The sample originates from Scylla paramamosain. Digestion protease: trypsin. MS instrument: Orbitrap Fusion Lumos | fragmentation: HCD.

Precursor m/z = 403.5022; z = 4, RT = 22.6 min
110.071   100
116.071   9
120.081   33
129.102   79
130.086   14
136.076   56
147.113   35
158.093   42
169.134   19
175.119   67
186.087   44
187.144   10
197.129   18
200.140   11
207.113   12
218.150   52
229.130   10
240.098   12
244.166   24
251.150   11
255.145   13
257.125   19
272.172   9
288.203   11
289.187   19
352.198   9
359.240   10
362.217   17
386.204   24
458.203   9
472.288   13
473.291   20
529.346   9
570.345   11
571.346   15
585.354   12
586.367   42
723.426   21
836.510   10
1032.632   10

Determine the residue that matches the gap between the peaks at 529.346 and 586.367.
The spacing comes out at 57.021. That corresponds to glycine (G), residue mass 57.021.

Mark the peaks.
immonium H (110.07), y1-NH3 (158.09), y1 (175.12), y2-NH3 (229.13), internal TLH (352.20), y3 (359.24), y7^2 (362.22), y5 (529.35), y11^2 (585.35), y6 (586.37), y7 (723.43), y8 (836.51), y10 (1032.63)

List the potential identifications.
VKTLHPVIHGGILAR
Probability correct: 99%
Next best: none

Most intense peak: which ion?
The m/z 110.071 peak is immonium H, meaning the immonium ion of histidine.

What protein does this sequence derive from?
Bifunctional purine biosynthesis protein ATIC (O3P69_017433, A0AAW0TWC8), residues 66 to 80.

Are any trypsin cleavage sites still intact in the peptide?
Cleavage did not occur after K2; the total is 1.